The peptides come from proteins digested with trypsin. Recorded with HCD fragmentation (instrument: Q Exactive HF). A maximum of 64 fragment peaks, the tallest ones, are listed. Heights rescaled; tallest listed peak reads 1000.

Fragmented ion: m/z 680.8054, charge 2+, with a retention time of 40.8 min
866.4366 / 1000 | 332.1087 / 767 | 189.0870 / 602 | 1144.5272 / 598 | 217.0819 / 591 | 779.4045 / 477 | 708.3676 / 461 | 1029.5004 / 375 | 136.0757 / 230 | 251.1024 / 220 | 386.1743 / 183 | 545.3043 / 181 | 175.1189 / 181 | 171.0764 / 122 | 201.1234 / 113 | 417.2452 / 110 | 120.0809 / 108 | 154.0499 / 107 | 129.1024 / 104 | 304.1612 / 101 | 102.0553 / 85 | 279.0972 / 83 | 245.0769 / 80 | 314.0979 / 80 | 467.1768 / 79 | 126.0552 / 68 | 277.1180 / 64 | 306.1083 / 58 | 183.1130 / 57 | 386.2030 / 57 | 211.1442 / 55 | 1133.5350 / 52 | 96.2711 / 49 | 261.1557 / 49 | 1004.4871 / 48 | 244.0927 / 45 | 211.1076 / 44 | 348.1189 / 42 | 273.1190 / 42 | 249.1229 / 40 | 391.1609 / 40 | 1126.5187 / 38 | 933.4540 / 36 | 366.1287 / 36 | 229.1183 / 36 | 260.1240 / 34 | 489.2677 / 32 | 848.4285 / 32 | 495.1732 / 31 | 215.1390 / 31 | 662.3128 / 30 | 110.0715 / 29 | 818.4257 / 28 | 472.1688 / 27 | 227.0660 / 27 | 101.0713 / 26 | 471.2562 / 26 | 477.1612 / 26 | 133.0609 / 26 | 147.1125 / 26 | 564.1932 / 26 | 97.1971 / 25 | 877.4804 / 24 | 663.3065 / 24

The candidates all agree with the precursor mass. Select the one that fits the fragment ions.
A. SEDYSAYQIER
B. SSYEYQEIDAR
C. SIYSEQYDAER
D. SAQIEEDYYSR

Choice A, SEDYSAYQIER. How many b and y ions does each candidate match? 12 for A, 2 for B, 3 for C and 1 for D.

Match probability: 99%
Peak annotations: 101.0713 Imm-Q; 102.0553 Imm-E; 136.0757 Imm-Y; 175.1189 y1; 189.0870 a2; 217.0819 b2; 227.0660 internal-ED-H2O; 245.0769 internal-ED; 251.1024 internal-YS; 279.0972 internal-DY; 304.1612 y2; 314.0979 b3-H2O; 332.1087 b3; 348.1189 internal-DYS-H2O; 366.1287 internal-DYS; 417.2452 y3; 467.1768 a4; 477.1612 b4-H2O; 495.1732 b4; 545.3043 y4; 564.1932 b5-H2O; 708.3676 y5; 779.4045 y6; 848.4285 y7-H2O; 866.4366 y7; 1029.5004 y8; 1126.5187 y9-H2O; 1144.5272 y9